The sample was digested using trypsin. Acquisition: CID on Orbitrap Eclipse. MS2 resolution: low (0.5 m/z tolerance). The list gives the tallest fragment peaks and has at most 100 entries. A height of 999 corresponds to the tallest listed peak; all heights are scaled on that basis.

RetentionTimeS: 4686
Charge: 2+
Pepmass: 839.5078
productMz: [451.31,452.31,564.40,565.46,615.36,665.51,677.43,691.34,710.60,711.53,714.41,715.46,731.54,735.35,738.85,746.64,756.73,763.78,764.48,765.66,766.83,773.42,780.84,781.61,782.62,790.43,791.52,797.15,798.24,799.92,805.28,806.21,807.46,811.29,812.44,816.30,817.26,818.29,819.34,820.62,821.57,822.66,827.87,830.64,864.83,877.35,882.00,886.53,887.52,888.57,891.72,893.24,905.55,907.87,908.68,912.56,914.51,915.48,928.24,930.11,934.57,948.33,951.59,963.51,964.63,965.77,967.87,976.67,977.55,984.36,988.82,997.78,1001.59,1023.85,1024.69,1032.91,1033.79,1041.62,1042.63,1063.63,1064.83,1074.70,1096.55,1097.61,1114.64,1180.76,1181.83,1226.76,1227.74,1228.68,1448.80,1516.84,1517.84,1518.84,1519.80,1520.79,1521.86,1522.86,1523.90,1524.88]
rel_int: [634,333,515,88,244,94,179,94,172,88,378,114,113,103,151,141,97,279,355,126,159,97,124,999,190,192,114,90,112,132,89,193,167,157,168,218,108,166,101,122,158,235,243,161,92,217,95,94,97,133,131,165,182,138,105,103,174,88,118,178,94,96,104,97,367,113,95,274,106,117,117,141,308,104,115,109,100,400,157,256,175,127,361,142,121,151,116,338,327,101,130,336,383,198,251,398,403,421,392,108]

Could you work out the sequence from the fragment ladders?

For the precursor at m/z 839.5078 in charge state 2+, the neutral mass is 1677.001 Da.

Start at 19.018 (water plus a proton) and follow the y series from the C-terminus:
y1 451.31: +432.29 = K(+304.21)
y2 564.40: +113.09 = L/I
y3 677.43: +113.03 = L/I
y4 764.48: +87.05 = S
y6 964.63: +200.15 = a gap consistent with A + E, or L/I + S, or T + V
y7 1063.63: +99.00 = V
y8 1226.76: +163.13 = Y
From the last y ion to the intact peptide (MH+): 451.25 = F with the terminal +304.21

b series, read from the N-terminus, beginning at a proton (1.007):
b2 615.36: +614.35 = a gap consistent with F + Y, or M(+15.99) + Y, after taking off the terminal +304.21
b3 714.41: +99.05 = V
b5 914.51: +200.10 = a gap consistent with A + E, or L/I + S, or T + V
b6 1001.59: +87.08 = S
b7 1114.64: +113.05 = L/I
Last b -> MH+ - H2O (whole peptide): 545.36 = a gap consistent with K(+304.21) + L/I

The steps fix (+304.21)-FYV[200.10 Da]SLLK(+304.21), where a mass stands for residues that they leave open. Read L as L or I.

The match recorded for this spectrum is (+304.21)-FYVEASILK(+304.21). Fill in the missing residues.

EA accounts for the 200.10 gap (calc. 200.080).
The whole peptide comes to 1677.000 Da, against 1677.001 measured.

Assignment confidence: 0.99
Peaks accounted for: 451.31 (y1) | 564.40 (y2) | 565.46 (y2+i) | 615.36 (b2) | 677.43 (y3) | 714.41 (b3) | 715.46 (b3+i) | 764.48 (y4) | 765.66 (y4+i) | 830.64 (precursor-H2O²⁺) | 914.51 (b5) | 915.48 (b5+i) | 964.63 (y6) | 965.77 (y6+i) | 1001.59 (b6) | 1063.63 (y7) | 1114.64 (b7) | 1226.76 (y8)